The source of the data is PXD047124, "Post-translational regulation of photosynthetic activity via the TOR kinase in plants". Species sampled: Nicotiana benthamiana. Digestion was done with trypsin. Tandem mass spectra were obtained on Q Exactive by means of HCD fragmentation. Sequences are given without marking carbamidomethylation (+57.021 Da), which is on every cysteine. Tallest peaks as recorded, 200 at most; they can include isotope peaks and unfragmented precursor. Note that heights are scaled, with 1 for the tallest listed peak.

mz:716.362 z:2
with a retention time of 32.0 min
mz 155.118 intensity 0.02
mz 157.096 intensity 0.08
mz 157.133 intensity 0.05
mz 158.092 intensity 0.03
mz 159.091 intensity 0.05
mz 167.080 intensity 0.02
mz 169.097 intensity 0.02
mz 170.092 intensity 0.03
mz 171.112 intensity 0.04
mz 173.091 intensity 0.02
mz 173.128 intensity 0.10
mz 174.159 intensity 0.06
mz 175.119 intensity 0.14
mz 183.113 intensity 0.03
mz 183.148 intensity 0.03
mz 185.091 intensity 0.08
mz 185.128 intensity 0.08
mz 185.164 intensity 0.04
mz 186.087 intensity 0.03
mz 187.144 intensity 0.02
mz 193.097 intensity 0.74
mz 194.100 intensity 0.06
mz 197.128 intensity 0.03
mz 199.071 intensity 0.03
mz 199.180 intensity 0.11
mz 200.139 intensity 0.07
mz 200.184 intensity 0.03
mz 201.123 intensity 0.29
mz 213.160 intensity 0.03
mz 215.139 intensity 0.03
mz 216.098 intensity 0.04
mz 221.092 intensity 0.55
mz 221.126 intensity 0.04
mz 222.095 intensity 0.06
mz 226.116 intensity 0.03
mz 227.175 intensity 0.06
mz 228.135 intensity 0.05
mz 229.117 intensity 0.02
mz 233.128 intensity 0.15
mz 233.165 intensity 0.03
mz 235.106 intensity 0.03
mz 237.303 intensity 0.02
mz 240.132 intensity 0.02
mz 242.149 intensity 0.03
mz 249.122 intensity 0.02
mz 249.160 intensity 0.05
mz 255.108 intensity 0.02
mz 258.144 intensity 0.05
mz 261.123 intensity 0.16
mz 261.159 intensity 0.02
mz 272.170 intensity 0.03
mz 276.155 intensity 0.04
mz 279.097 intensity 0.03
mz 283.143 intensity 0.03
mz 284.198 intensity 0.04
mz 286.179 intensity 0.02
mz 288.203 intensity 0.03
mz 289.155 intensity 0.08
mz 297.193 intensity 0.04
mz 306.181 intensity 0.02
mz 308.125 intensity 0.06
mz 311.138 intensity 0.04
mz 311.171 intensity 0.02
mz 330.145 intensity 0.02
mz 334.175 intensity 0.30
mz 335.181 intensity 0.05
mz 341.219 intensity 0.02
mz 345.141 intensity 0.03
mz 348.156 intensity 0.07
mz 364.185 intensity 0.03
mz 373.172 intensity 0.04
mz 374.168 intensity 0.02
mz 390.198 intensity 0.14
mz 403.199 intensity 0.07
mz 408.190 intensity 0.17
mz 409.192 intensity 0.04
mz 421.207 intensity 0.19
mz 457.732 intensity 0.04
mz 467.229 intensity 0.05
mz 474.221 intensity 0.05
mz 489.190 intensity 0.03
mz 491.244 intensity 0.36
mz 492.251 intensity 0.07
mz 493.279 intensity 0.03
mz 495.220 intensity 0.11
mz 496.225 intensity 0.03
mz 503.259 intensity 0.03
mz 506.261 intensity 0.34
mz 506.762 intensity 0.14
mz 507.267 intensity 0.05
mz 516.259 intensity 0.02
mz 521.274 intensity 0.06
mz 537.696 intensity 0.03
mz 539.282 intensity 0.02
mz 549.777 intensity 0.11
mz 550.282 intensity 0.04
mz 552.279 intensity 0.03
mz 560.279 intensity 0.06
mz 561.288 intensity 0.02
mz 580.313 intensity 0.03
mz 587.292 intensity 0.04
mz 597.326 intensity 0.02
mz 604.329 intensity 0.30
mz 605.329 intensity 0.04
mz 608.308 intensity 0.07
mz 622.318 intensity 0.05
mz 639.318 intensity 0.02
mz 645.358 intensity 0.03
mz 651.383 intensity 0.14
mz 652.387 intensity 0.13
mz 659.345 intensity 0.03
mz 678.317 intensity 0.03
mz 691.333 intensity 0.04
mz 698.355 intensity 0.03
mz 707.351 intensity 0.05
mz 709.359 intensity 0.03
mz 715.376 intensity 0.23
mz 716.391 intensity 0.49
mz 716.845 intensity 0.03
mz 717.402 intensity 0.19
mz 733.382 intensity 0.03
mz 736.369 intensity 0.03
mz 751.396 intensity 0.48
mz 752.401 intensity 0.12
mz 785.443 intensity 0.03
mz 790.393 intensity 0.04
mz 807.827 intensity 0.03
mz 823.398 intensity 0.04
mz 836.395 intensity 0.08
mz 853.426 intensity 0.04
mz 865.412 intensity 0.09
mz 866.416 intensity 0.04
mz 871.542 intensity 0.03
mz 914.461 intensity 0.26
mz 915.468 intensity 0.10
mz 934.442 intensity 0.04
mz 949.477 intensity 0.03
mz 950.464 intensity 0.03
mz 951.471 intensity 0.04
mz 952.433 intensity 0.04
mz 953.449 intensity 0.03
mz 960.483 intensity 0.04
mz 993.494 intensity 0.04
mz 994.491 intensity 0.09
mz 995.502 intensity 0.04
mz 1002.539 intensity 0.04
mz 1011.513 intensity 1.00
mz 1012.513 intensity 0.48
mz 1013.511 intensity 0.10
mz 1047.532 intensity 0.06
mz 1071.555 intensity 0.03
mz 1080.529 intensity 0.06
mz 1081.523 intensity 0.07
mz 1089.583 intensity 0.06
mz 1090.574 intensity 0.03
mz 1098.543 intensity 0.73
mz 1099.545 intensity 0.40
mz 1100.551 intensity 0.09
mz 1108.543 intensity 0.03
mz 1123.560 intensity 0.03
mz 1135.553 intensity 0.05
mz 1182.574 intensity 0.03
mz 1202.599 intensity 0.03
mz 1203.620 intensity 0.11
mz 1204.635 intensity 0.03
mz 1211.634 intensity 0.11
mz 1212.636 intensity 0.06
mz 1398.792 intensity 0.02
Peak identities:
y2 +EK	276.155
y3 +N	390.198
y4 +T	491.244
y5 +I	604.329
y6 +F	751.396
y7 +Y	914.461
y7^2	457.732
y8 +P	1011.513
y8^2	506.261
y9 +S	1098.543
y9^2	549.777
y10 +I	1211.634
b2 +GY	221.092
b3 +I	334.175
b4 +S	421.207
y2-H2O	258.144
y3-NH3	373.172
y4-NH3	474.221
y6-H2O	733.382
y8-H2O	993.494
y8-NH3	994.491
y9-H2O	1080.529
y9-NH3	1081.523
b4-H2O	403.199
a2	193.097
a3	306.181
precursor-H2O^2	707.351
int(SP-CO)	157.096
int(SP-H2O)	167.080
int(IS-CO)	173.128
int(IS-H2O)	183.113
int(SP)	185.091
int(IT-CO)	187.144
int(IT-H2O)	197.128
int(IS)	201.123
int(IT)	215.139
int(TN)	216.098
int(PY-CO)	233.128
int(FI-CO)	233.165
int(PY)	261.123
int(FI)	261.159
int(YF-CO)	283.143
int(YF)	311.138
int(SPY-H2O)	330.145
int(TNE)	345.141
int(SPY)	348.156
int(YIS)	364.185
int(PYF)	408.190
int(SPYF)	495.220
int(PYFI)	521.274
int(PYFIT)	622.318
int(PYFITN)	736.369
a2+i	194.100
b2+i	222.095
b3+i	335.181
int(PYF)+i	409.192
y4+i	492.251
int(SPYF)+i	496.225
y8^2+i	506.762
y8^2+2i	507.267
y9^2+i	550.282
y5+i	605.329
y6+i	752.401
y7+i	915.468
y8-NH3+i	995.502
y8+i	1012.513
y8+2i	1013.511
y9+i	1099.545
y9+2i	1100.551
y10+i	1212.636
Candidates, best first:
- GYISPYFITNEK - 99%
Chemical formula: C68H98N14O20
Calculated monoisotopic mass: 1430.7082 Da
Matched intensity: 67%
Bonds covered: 9 of 11
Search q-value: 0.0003